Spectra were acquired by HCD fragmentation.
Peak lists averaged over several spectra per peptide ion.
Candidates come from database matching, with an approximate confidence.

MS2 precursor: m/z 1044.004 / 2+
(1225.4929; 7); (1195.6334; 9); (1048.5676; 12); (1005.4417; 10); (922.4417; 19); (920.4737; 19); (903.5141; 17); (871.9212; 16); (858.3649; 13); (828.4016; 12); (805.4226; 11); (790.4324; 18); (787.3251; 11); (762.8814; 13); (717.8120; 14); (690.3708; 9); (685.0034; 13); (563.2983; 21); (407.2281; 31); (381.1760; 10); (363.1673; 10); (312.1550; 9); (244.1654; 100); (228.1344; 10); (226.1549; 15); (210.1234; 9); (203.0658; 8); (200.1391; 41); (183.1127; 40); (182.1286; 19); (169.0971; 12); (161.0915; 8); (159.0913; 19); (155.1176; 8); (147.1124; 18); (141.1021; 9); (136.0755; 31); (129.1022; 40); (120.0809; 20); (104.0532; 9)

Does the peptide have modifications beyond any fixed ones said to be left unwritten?
Yes, this peptide has oxidation on M5.

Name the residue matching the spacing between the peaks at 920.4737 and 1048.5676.
The distance between the peaks is 128.0939, which fits the residue mass of lysine (K), 128.0950.

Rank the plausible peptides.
{"QVTSM[+15.9949]EEAFKDADIVYPK": 0.99}

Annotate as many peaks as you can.
immonium M at 104.0532 | immonium F at 120.0809 | y1-H2O at 129.1022 | immonium Y at 136.0755 | y1 at 147.1124 | a2 at 200.1391 | b2-H2O at 210.1234 | y2-H2O at 226.1549 | b2 at 228.1344 | y2 at 244.1654 | b3-NH3 at 312.1550 | y3 at 407.2281 | y13 2+ at 762.8814 | y8 at 920.4737 | y9 at 1048.5676 | y10 at 1195.6334

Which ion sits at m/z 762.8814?
Peak at m/z 762.8814, assigned y13 2+: the last 13 residues (EEAFKDADIVYPK), charge 2+.